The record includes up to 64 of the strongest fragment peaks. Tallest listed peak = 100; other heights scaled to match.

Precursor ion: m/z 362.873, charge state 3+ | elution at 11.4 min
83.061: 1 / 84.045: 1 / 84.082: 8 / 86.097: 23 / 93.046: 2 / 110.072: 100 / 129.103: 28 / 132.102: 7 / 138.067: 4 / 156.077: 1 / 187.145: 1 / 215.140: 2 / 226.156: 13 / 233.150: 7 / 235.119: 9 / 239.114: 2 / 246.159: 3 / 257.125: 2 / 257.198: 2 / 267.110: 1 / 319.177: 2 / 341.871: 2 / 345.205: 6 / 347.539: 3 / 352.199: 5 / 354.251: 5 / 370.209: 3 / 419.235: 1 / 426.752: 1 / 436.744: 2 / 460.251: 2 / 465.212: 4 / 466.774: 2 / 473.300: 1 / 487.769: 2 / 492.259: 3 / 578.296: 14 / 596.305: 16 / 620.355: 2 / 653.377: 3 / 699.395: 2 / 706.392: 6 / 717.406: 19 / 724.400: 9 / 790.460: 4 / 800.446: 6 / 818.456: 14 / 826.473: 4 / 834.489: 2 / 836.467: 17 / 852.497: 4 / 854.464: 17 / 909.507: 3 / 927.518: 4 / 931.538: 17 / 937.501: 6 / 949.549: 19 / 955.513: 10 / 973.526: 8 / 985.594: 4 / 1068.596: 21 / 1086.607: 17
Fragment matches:
| m/z | ion |
|---|---|
| 132.102 | y1 |
| 233.150 | y2 |
| 370.209 | y3 |
| 596.305 | y5 |
| 724.400 | y6 |
| 852.497 | y7 |
| 426.752 | y7^2 |
| 949.549 | y8 |
| 235.119 | b2 |
| 246.159 | b4^2 |
| 717.406 | b6 |
| 854.464 | b7 |
| 955.513 | b8 |
| 215.140 | y2-H2O |
| 352.199 | y3-H2O |
| 578.296 | y5-H2O |
| 706.392 | y6-H2O |
| 834.489 | y7-H2O |
| 931.538 | y8-H2O |
| 345.205 | b3-H2O |
| 473.300 | b4-H2O |
| 699.395 | b6-H2O |
| 937.501 | b8-H2O |
| 826.473 | a7 |
| 927.518 | a8 |
| 1086.607 | precursor |
| 226.156 | int PK |
| 239.114 | int HT |
| 257.198 | int KK |
| 267.110 | int EH |
| 354.251 | int PKK |
| 465.212 | int PEHT |
| 492.259 | int KPEH |
| 84.045 | imm. E-H2O |
| 84.082 | imm. K-NH3 |
| 86.097 | imm. L/I |
| 110.072 | imm. H |
Best candidate: HPKKPEHTL, near certain
Calculated monoisotopic mass: 1085.5982 Da
Share of listed intensity explained: 73%
Bonds covered: 7 of 8
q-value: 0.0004

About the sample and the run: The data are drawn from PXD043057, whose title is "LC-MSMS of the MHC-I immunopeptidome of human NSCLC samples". Material from Homo sapiens was analysed. Recorded for this sample: material: lung tumor tissue; clinical group: non-small cell lung carcinoma; extract: MHC class I immunoprecipitation (W6/32), eluted peptides. Enzyme: none (no digestion step). Measurements were performed with orbitrap as the instrument.